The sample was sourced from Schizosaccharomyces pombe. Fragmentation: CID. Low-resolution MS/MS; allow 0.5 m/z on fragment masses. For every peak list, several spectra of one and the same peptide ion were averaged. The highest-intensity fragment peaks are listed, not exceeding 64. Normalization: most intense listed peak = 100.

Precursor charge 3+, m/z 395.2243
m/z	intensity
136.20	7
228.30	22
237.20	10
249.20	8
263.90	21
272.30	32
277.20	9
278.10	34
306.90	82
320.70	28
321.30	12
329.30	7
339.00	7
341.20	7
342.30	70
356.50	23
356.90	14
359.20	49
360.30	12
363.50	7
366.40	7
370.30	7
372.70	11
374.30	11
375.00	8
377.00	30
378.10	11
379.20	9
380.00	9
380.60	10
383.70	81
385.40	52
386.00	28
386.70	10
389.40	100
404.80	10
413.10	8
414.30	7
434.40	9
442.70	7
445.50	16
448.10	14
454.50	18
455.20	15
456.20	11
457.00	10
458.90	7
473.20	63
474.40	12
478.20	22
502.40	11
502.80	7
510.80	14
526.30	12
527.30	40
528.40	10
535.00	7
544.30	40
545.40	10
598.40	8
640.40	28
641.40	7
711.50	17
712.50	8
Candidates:
1. YLHIIANSPR (almost certain, 99%)
Calculated monoisotopic mass: 1182.6509 Da; Intensity explained: 42%; Bond coverage: 8 of 9; Taxon: Schizosaccharomyces pombe; Stretches of unproven order: P9-R10
Explained peaks: 237.20 y(4)²⁺; 249.20 a(2); 272.30 y(2); 277.20 b(2); 329.30 y(6)²⁺; 356.50 b(6)²⁺; 359.20 y(3); 360.30 y(3) isotope; 386.00 y(7)²⁺; 389.40 parent-H2O³⁺; 454.50 y(8)²⁺; 473.20 y(4); 474.40 y(4) isotope; 510.80 y(9)²⁺; 527.30 b(4); 528.40 b(4) isotope; 544.30 y(5); 545.40 y(5) isotope; 640.40 b(5); 641.40 b(5) isotope; 711.50 b(6); 712.50 b(6) isotope